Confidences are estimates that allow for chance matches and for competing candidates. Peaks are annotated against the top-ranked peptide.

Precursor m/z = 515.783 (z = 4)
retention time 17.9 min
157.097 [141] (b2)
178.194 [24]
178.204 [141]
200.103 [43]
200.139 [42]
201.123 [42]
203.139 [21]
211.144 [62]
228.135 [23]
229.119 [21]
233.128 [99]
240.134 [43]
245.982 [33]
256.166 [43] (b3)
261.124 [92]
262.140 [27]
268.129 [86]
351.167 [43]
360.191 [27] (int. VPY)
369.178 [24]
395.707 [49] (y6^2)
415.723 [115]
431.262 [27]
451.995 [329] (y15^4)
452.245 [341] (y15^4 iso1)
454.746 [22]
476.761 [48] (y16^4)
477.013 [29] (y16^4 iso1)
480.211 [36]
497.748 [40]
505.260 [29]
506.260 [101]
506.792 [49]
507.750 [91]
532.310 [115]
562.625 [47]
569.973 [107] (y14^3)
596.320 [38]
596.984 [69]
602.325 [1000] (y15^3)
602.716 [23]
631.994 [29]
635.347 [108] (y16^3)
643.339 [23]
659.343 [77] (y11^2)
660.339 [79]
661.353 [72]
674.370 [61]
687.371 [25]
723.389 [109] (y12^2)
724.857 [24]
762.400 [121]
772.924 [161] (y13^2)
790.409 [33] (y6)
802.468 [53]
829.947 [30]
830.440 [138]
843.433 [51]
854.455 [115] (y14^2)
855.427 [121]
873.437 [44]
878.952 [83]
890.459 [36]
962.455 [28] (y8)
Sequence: GVVPYVKVQKGDTERKEQ
Posterior probability: 0.90
Molecular formula: C90H150N26O29
Theoretical neutral mass: 2059.1062 Da
Share of listed intensity explained: 51%
Bond coverage: 8 of 17
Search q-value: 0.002
Organism: Physcomitrium patens
Measured neutral mass: 2059.103 Da
Order not fixed by the main ion series: G1-V2, V8-K10, G11-D12, T13-Q18

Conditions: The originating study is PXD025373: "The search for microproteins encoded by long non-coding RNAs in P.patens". Source organism: Physcomitrium patens. Sample details: material: gametophore; extract: endogenous peptides. Enzyme: none (no digestion step). Instrument and fragmentation method: Q Exactive HF, HCD.